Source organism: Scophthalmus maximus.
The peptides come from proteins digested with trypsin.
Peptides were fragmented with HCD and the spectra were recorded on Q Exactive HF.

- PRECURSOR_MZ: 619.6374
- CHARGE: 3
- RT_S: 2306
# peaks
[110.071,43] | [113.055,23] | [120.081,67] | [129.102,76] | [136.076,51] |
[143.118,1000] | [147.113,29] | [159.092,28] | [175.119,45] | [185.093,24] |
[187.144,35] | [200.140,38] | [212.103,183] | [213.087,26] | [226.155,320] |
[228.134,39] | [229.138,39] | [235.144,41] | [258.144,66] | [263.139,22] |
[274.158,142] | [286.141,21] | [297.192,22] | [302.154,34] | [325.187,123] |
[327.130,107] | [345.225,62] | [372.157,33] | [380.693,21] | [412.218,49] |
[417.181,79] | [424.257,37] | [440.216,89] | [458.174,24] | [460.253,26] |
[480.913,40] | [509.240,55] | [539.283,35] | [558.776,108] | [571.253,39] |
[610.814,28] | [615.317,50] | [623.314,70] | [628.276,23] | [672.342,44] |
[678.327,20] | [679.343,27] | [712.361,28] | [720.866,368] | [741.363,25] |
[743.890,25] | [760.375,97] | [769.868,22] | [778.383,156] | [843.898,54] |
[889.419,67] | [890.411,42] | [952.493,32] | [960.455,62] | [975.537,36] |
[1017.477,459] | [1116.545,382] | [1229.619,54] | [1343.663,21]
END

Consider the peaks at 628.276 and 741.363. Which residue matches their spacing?
gap=113.087; residue=leucine or isoleucine (L/I); residue mass=113.084

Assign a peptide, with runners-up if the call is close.
(+57.02)-IMDPNIVGAEHYDVAR [85%]

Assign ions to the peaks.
{"110.071": "H immonium", "136.076": "Y immonium", "143.118": "a1", "175.119": "y1", "185.093": "DP-CO internal", "200.140": "NI-CO internal", "212.103": "PN internal", "213.087": "DP internal", "228.134": "NI internal", "274.158": "a2", "286.141": "DVA internal", "302.154": "b2", "325.187": "PNI internal", "327.130": "DPN internal", "345.225": "y3", "380.693": "y6++", "417.181": "b3", "424.257": "PNIV internal", "440.216": "DPNI internal", "458.174": "MDPN internal", "460.253": "y4", "480.913": "y13+++", "509.240": "y9++", "558.776": "y10++", "615.317": "y11++", "623.314": "y5", "628.276": "b5", "672.342": "y12++", "720.866": "y13++", "741.363": "b6", "760.375": "y6", "769.868": "y14-NH3++", "778.383": "y14++", "843.898": "y15++", "889.419": "y7", "960.455": "y8", "1017.477": "y9", "1116.545": "y10", "1229.619": "y11", "1343.663": "y12"}